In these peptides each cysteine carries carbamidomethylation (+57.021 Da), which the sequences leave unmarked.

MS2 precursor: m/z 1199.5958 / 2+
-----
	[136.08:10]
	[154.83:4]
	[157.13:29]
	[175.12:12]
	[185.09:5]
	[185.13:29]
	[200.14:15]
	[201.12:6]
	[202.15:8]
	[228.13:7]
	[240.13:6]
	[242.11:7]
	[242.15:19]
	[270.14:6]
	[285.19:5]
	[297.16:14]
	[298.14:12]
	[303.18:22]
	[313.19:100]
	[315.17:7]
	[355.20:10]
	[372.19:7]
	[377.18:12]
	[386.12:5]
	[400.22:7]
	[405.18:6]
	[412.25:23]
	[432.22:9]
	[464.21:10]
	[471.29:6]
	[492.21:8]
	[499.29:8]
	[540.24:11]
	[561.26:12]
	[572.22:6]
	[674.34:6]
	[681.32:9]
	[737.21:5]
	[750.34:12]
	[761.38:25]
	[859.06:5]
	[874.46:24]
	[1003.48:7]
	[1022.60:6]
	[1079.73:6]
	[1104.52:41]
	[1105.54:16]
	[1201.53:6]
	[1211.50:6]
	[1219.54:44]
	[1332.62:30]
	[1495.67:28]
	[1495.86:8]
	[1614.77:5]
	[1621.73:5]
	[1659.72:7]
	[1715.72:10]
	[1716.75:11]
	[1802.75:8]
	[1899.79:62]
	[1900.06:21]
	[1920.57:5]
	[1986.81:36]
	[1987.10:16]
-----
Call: ALQVSPSGYYLDTELSLEEQR
Chance of being right: 99%
Alternative assignments: -
Monoisotopic mass: 2397.1700 Da | Precursor error: +2.9 ppm | Cleavages seen: 11 of 20 | From protein: FH1/FH2 domain-containing protein 1 (FHOD1, Q9Y613) | Organism: Homo sapiens
Annotated peaks:
m/z 175.12: y1
m/z 303.18: y2
m/z 432.22: y3
m/z 561.26: y4
m/z 674.34: y5
m/z 761.38: y6
m/z 874.46: y7
m/z 185.13: b2
m/z 313.19: b3
m/z 412.25: b4
m/z 499.29: b5
m/z 157.13: a2
m/z 285.19: a3
m/z 471.29: a5
m/z 242.11: int. PSG
m/z 297.16: int. QVS-H2O
m/z 315.17: int. QVS
m/z 405.18: int. PSGY
m/z 136.08: Y immonium

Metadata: Organism(s): Homo sapiens. Fragmentation | HCD.